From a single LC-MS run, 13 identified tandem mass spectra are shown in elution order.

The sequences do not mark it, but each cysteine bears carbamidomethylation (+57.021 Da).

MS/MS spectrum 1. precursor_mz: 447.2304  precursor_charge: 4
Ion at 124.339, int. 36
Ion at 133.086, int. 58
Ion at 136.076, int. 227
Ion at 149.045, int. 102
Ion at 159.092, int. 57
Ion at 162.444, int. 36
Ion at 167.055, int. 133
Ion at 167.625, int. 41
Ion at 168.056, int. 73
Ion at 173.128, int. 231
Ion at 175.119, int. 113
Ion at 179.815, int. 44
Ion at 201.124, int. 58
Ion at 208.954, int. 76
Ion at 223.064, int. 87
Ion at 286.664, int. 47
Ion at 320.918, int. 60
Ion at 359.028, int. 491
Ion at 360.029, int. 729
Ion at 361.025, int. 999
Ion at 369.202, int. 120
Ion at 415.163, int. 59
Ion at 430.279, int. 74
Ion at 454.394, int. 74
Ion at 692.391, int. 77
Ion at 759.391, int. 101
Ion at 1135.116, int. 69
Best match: LSWGLENNIYNLGHR
Assignment confidence: highly likely, 90%
Modified residues: none
Matched intensity: 21%
Organism: Helicobacter pylori
Observed mass: 1784.892 Da
Residues whose order the peaks leave open: L1-S2, W3-I9, Y10-L12, G13-H14
Fragment ions: 136.076: immonium Y; 159.092: immonium W; 173.128: a2; 175.119: y1; 201.124: b2; 369.202: y3; 759.391: y6

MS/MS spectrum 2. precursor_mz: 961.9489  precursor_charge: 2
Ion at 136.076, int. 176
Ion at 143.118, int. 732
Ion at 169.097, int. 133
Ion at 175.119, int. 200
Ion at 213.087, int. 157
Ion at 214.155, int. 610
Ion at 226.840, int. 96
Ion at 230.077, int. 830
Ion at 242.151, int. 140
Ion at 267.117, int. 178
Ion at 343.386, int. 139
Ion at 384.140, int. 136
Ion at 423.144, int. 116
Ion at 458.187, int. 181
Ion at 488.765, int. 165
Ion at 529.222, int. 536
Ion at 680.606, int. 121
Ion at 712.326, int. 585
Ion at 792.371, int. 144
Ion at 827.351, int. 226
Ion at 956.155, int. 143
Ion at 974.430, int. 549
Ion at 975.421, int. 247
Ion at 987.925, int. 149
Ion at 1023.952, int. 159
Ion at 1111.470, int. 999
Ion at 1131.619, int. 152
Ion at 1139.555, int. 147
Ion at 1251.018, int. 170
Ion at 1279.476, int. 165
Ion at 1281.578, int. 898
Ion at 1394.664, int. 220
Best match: DNLDALGIHFDSYASER
Assignment confidence: almost certain, 99%
Modified residues: none
Matched intensity: 58%
Organism: Helicobacter pylori
Observed mass: 1921.883 Da
Residues whose order the peaks leave open: D1-N2, L3-D4, G7-I8, S12-E16
Fragment ions: 136.076: immonium Y; 175.119: y1; 230.077: b2; 242.151: int(ALG); 458.187: b4; 529.222: b5; 712.326: y6; 827.351: y7; 974.430: y8; 1111.470: y9; 1281.578: y11; 1394.664: y12

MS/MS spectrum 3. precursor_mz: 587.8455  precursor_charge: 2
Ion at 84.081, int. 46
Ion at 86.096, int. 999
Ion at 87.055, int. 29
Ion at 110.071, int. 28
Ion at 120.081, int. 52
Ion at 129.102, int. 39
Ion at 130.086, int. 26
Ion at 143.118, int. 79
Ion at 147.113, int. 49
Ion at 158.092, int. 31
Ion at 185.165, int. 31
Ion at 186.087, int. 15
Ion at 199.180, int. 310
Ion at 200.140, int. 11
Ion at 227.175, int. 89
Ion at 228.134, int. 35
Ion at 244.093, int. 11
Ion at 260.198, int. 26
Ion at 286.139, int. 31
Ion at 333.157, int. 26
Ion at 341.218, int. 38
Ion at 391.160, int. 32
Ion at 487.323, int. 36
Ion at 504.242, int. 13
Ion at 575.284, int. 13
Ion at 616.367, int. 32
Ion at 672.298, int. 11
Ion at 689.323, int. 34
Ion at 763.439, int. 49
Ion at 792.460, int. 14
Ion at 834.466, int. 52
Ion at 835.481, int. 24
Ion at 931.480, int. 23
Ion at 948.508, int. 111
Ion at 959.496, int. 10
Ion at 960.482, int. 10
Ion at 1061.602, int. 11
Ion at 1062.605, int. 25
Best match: ILNAFENLIK
Assignment confidence: almost certain, 99%
Modified residues: none
Matched intensity: 88%
Observed mass: 1173.676 Da
Residues whose order the peaks leave open: N7-L8
Fragment ions: 84.081: immonium K-NH3; 86.096: immonium L/I; 87.055: immonium N; 120.081: immonium F; 129.102: y1-H2O; 130.086: y1-NH3; 147.113: y1; 158.092: int(NA-CO); 186.087: int(NA); 199.180: a2; 200.140: int(LN-CO); 227.175: b2; 228.134: int(LN); 244.093: int(EN); 260.198: y2; 333.157: int(NAF); 341.218: b3; 391.160: int(FEN); 487.323: y4; 504.242: int(FENL); 616.367: y5; 763.439: y6; 834.466: y7; 931.480: y8-NH3; 948.508: y8; 1061.602: y9

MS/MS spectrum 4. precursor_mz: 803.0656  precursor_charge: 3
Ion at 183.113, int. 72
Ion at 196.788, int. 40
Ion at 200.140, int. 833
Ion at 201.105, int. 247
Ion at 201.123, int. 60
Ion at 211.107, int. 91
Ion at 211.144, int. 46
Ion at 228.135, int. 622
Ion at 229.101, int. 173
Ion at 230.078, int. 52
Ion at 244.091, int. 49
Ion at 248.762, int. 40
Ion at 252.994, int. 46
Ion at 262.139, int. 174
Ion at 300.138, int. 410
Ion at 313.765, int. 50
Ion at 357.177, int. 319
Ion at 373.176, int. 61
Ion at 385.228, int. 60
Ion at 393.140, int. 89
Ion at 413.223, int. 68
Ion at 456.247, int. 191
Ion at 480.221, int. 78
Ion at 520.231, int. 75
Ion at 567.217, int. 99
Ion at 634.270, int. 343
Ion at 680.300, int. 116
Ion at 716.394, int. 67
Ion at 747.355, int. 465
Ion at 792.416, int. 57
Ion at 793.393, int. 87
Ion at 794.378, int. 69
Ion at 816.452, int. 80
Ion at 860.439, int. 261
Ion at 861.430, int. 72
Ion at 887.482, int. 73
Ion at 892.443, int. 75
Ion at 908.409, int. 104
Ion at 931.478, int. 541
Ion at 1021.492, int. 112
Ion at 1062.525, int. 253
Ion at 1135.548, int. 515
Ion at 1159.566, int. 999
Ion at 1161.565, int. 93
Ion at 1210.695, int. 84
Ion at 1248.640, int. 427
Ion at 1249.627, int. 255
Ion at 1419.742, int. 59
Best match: NLEVIAEHDNIPMAIINEEDK
Assignment confidence: almost certain, 99%
Modified residues: none
Matched intensity: 80%
Observed mass: 2406.175 Da
Residues whose order the peaks leave open: N1-L2, I5-D9, D20-K21
Fragment ions: 200.140: a2; 201.105: int(PM-CO); 211.107: b2-NH3; 211.144: int(IP); 228.135: b2; 229.101: int(PM); 230.078: int(DN); 262.139: y2; 300.138: int(PMA); 357.177: b3; 373.176: y3-H2O; 413.223: int(IPMA); 456.247: b4; 480.221: int(HDNI); 520.231: y4; 634.270: y5; 747.355: y6; 860.439: y7; 931.478: y8; 1021.492: b9; 1062.525: y9; 1135.548: b10; 1159.566: y10; 1248.640: b11

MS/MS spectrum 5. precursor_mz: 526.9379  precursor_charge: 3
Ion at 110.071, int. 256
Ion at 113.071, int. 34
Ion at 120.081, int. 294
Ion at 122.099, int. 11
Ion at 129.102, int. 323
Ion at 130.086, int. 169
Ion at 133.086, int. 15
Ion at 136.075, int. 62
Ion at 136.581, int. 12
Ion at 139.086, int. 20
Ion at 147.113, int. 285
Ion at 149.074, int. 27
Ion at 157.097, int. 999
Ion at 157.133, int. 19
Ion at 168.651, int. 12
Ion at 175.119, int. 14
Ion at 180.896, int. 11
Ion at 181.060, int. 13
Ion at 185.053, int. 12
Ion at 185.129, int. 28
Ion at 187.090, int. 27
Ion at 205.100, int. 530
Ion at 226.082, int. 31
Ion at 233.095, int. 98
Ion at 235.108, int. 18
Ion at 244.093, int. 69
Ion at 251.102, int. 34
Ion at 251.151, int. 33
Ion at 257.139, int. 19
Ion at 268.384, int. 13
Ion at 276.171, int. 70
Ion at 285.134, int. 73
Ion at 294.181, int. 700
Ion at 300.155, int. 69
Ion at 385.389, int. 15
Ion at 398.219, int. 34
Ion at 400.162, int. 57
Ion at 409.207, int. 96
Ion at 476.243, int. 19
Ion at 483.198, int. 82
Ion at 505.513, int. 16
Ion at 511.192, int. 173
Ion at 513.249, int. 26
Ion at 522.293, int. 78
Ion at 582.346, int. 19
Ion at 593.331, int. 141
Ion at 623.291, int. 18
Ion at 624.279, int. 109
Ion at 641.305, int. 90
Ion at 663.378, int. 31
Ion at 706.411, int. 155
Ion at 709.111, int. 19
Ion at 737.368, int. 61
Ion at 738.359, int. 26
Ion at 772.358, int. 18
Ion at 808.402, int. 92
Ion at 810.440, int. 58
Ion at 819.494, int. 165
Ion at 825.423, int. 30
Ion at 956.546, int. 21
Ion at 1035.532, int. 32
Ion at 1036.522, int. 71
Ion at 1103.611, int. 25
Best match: TMQDFHLIALDFK
Assignment confidence: almost certain, 99%
Modified residues: none
Matched intensity: 62%
Observed mass: 1577.792 Da
Residues whose order the peaks leave open: T1-M2, Q3-D4
Fragment ions: 110.071: immonium H; 120.081: immonium F; 129.102: y1-H2O; 130.086: y1-NH3; 147.113: y1; 157.133: int(IA-CO); 185.129: int(IA); 205.100: a2; 233.095: b2; 244.093: int(QD); 251.151: int(HL); 257.139: int(FH-CO); 276.171: y2-H2O; 285.134: int(FH); 294.181: y2; 300.155: int(ALD); 398.219: int(FHL); 400.162: int(DFH); 409.207: y3; 513.249: int(DFHL); 522.293: y4; 593.331: y5; 706.411: y6; 819.494: y7; 956.546: y8; 1103.611: y9

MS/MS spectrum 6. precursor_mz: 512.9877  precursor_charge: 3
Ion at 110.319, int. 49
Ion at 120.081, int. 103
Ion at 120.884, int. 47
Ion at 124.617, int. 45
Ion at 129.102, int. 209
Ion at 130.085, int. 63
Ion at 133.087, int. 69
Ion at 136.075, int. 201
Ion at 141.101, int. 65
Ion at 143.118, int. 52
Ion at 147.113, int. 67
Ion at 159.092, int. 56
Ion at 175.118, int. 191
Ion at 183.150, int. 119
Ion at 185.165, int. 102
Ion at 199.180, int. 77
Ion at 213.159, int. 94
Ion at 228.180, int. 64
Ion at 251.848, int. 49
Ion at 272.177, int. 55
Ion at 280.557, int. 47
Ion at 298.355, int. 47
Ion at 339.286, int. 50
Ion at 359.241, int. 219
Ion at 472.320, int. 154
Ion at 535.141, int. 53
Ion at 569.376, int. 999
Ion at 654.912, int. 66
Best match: LVLGISGASGIPLALR
Assignment confidence: highly likely, 90%
Modified residues: none
Matched intensity: 52%
Organism: Helicobacter pylori
Observed mass: 1535.941 Da
Residues whose order the peaks leave open: L1-V2, L3-I11, A14-L15
Fragment ions: 175.118: y1; 185.165: a2; 213.159: b2; 359.241: y3; 472.320: y4; 569.376: y5

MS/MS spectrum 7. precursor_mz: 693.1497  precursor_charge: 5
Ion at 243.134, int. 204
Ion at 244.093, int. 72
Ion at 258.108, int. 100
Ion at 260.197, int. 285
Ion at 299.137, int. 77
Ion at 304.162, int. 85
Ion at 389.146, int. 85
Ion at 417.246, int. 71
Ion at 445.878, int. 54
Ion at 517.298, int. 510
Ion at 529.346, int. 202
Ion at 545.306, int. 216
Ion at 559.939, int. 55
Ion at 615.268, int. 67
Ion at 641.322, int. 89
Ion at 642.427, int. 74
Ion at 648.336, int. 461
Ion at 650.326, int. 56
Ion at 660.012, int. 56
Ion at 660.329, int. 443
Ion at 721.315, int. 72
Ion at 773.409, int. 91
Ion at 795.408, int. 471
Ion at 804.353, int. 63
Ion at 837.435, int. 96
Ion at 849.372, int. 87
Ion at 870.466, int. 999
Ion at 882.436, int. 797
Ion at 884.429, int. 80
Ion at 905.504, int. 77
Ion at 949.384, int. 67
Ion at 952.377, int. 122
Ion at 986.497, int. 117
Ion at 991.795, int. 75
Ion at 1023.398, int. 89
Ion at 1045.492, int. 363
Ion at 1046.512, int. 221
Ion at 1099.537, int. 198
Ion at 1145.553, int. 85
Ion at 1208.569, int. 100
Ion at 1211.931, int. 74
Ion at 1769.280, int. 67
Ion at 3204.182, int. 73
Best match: GSDHAAQHGIELGVKIPTINTNYYSFMGAELK
Assignment confidence: highly likely, 90%
Modified residues: none
Matched intensity: 42%
Observed mass: 3460.712 Da
Residues whose order the peaks leave open: G1-N22, G28-E30, L31-K32
Fragment ions: 258.108: int(GAE); 260.197: y2; 389.146: int(MGAE); 517.298: y5; 641.322: int(PTINTN); 648.336: y6; 795.408: y7; 882.436: y8; 1045.492: y9; 1208.569: y10

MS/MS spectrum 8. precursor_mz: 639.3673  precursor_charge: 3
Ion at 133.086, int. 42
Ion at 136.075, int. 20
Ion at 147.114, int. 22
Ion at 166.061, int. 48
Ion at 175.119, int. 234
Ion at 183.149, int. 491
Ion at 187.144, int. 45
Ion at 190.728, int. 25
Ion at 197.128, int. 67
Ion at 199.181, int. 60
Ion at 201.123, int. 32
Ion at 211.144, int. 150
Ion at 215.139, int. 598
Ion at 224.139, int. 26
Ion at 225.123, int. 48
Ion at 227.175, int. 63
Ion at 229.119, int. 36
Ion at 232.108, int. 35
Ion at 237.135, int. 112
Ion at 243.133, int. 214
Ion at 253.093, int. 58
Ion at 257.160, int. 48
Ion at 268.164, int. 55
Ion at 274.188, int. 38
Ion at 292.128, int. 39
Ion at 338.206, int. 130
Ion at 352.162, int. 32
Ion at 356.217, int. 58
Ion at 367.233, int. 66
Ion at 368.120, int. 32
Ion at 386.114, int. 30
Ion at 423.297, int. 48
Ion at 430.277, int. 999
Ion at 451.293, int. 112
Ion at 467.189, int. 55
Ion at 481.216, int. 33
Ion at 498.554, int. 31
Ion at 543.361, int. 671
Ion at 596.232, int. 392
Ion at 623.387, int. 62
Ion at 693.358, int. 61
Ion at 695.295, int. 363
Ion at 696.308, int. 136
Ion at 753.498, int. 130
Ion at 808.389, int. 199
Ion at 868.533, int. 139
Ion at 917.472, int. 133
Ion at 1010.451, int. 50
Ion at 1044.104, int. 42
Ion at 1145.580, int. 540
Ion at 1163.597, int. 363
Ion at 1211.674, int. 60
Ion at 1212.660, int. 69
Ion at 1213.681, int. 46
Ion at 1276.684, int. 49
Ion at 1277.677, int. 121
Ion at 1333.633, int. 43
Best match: ELLIVHDDLDLPLGVVR
Assignment confidence: almost certain, 99%
Modified residues: none
Matched intensity: 74%
Organism: Helicobacter pylori
Observed mass: 1915.080 Da
Residues whose order the peaks leave open: E1-L2, I4-H6, D7-L9, G14-V15
Fragment ions: 175.119: y1; 183.149: int(LP-CO); 199.181: int(LL-CO); 201.123: int(DL-CO); 211.144: int(LP); 215.139: a2; 225.123: b2-H2O; 227.175: int(LL); 229.119: int(DL); 237.135: int(VH); 243.133: b2; 253.093: int(HD); 257.160: y2-NH3; 268.164: int(PLG); 274.188: y2; 338.206: b3-H2O; 352.162: int(VHD); 356.217: b3; 367.233: int(PLGV); 368.120: int(HDD); 430.277: y4; 451.293: b4-H2O; 467.189: int(VHDD); 543.361: y5; 623.387: y6-NH3; 753.498: y7; 868.533: y8; 917.472: b8-H2O; 1145.580: b10-H2O; 1163.597: b10; 1211.674: y11; 1276.684: b11

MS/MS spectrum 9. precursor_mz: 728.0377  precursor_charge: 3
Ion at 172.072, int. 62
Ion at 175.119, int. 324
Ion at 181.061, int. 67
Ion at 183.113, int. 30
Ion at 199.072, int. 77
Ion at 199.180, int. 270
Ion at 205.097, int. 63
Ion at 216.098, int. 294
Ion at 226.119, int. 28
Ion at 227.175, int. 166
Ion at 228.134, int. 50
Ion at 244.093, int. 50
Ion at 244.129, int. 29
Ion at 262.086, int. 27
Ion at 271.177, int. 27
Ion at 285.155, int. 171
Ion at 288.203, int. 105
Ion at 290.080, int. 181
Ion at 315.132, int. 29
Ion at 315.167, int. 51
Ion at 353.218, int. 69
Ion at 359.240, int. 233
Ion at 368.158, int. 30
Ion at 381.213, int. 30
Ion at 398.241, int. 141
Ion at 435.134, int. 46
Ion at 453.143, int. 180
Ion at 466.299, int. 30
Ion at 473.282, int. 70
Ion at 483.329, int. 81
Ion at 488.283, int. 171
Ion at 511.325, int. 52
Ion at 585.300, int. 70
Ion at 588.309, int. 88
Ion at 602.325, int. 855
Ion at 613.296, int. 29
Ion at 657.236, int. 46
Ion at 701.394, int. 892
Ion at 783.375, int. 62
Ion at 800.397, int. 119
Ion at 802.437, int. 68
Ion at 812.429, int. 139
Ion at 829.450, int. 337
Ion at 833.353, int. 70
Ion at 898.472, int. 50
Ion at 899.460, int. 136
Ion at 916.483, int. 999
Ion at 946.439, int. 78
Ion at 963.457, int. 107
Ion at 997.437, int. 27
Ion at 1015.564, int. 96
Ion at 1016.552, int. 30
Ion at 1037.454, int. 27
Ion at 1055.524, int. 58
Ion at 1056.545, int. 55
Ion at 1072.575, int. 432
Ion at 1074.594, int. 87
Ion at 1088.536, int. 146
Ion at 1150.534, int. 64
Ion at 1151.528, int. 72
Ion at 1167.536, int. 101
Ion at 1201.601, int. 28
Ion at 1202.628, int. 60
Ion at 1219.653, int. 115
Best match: ILNGICEYFGVSQVNEALR
Assignment confidence: almost certain, 99%
Modified residues: only the fixed ones
Matched intensity: 85%
Organism: Helicobacter pylori
Observed mass: 2181.091 Da
Residues whose order the peaks leave open: N3-G4, C6-E7, G10-V11
Fragment ions: 172.072: int(NG); 175.119: y1; 199.180: a2; 205.097: int(FG); 216.098: int(SQ); 226.119: int(GVS-H2O); 227.175: b2; 228.134: int(LN); 244.093: int(NE); 244.129: int(GVS); 262.086: int(CE-CO); 271.177: y2-NH3; 285.155: int(LNG); 288.203: y2; 290.080: int(CE); 315.132: int(NEA); 315.167: int(VSQ); 359.240: y3; 368.158: int(YFG); 381.213: b4-NH3; 398.241: b4; 435.134: int(CEY-H2O); 453.143: int(CEY); 483.329: a5; 488.283: y4; 511.325: b5; 585.300: y5-NH3; 602.325: y5; 701.394: y6; 783.375: b7-NH3; 800.397: b7; 812.429: y7-NH3; 829.450: y7; 898.472: y8-H2O; 899.460: y8-NH3; 916.483: y8; 946.439: b8-NH3; 963.457: b8; 1072.575: y10; 1150.534: b10-NH3; 1151.528: b10-NH3 isotope; 1219.653: y11

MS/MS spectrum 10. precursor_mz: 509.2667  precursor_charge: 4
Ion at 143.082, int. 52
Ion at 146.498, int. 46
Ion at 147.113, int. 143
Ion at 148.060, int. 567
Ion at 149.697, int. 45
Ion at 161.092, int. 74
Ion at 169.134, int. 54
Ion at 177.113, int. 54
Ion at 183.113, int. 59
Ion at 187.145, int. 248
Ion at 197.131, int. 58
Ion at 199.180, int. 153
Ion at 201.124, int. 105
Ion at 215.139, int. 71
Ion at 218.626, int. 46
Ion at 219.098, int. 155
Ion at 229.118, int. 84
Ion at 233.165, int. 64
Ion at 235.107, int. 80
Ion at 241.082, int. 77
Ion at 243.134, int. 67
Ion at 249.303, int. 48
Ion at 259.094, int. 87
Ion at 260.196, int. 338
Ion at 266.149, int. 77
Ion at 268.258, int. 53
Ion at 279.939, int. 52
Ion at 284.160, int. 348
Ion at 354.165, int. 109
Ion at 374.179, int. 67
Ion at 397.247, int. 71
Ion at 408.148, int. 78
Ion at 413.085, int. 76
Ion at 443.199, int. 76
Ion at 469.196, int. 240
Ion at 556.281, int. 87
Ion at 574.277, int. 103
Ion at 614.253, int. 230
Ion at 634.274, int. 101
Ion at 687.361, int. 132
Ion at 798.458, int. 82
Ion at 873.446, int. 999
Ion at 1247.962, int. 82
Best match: EELDFIISTIPTHYDLK
Assignment confidence: highly likely, 90%
Modified residues: none
Matched intensity: 40%
Observed mass: 2033.038 Da
Residues whose order the peaks leave open: L3-F5, I6-I10, P11-D15
Fragment ions: 147.113: y1; 241.082: b2-H2O; 259.094: b2; 260.196: y2; 354.165: b3-H2O; 469.196: b4-H2O; 614.253: int(PTHYD); 634.274: b5; 873.446: y7

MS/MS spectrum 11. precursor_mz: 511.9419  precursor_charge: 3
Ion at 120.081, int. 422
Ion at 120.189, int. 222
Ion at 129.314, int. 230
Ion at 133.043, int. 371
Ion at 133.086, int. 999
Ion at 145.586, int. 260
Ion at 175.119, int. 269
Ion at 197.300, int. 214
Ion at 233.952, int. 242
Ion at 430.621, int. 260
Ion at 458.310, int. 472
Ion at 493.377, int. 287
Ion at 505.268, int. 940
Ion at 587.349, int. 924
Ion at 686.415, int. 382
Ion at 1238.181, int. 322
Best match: TSVTWLCVELLGR
Assignment confidence: highly likely, 90%
Modified residues: only the fixed ones
Matched intensity: 35%
Organism: Helicobacter pylori
Observed mass: 1532.804 Da
Residues whose order the peaks leave open: T1-C7, L10-G12
Fragment ions: 133.043: immonium C(cam); 175.119: y1; 458.310: y4; 587.349: y5; 686.415: y6

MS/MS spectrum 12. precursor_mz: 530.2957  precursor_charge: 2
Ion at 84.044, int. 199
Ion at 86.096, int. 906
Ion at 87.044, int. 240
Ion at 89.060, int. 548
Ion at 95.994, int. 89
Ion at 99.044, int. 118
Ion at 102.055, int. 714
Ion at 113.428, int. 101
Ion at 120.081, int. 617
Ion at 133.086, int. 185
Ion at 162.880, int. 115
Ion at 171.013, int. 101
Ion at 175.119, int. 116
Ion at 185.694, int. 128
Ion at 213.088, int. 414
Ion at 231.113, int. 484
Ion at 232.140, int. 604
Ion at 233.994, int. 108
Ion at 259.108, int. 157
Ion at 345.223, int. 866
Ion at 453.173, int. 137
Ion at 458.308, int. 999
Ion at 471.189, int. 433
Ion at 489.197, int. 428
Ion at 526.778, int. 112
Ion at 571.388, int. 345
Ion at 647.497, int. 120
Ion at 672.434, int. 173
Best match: [Gln->pyro-Glu]-QFETLILGR
Assignment confidence: almost certain, 99%
Modified residues: cyclisation to pyroglutamate on the N-terminus
Matched intensity: 74%
Organism: Helicobacter pylori
Observed mass: 1058.577 Da
Residues whose order the peaks leave open: Q1-F2
Fragment ions: 84.044: a1; 86.096: immonium L/I; 102.055: immonium E; 120.081: immonium F; 175.119: y1; 231.113: a2; 232.140: y2; 259.108: b2; 345.223: y3; 458.308: y4; 471.189: b4-H2O; 489.197: b4; 571.388: y5; 672.434: y6

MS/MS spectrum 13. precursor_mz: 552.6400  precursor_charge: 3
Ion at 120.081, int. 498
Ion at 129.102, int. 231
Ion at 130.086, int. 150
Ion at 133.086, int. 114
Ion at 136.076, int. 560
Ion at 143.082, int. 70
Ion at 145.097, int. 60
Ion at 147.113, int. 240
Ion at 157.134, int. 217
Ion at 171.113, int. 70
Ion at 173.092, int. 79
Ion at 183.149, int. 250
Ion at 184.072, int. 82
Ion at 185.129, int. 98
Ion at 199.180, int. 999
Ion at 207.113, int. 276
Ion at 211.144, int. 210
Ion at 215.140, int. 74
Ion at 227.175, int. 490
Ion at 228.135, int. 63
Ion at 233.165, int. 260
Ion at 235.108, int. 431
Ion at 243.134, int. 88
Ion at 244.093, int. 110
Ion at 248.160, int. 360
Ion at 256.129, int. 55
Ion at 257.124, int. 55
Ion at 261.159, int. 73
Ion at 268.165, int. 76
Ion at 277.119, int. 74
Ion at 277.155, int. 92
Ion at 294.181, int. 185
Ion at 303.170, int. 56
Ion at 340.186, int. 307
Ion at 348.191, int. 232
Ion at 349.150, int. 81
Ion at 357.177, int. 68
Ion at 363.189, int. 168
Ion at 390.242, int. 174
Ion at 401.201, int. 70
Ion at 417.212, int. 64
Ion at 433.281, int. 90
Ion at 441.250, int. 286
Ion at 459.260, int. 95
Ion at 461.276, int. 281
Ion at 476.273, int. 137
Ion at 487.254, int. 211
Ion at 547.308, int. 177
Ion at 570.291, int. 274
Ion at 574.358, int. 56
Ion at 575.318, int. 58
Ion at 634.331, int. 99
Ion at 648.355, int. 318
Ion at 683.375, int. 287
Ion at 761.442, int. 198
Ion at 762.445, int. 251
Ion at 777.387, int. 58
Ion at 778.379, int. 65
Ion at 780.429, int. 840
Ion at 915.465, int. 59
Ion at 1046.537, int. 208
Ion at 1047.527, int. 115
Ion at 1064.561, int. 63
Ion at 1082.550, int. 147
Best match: LLYAIGGSTPLEFFK
Assignment confidence: almost certain, 99%
Modified residues: none
Matched intensity: 69%
Observed mass: 1654.898 Da
Residues whose order the peaks leave open: G6-T9
Fragment ions: 120.081: immonium F; 129.102: y1-H2O; 130.086: y1-NH3; 136.076: immonium Y; 147.113: y1; 157.134: int(AI-CO); 171.113: int(IG); 183.149: int(PL-CO); 185.129: int(AI); 199.180: a2; 207.113: int(YA-CO); 211.144: int(PL); 215.140: int(LE-CO); 227.175: b2; 228.135: int(IGG); 235.108: int(YA); 243.134: int(LE); 277.119: int(EF); 277.155: y2-NH3; 294.181: y2; 340.186: int(PLE); 348.191: int(LYA); 390.242: b3; 433.281: a4; 441.250: y3; 461.276: b4; 487.254: int(PLEF); 570.291: y4; 574.358: b5; 683.375: y5; 780.429: y6; 1082.550: y10

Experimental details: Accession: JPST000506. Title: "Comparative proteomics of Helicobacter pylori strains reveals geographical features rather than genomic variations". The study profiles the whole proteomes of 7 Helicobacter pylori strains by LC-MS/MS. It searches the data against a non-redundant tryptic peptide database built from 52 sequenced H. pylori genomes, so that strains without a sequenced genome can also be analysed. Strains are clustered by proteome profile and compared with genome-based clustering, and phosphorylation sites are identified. Sample conditions: organism: Helicobacter pylori. Enzymatic digestion was performed using trypsin.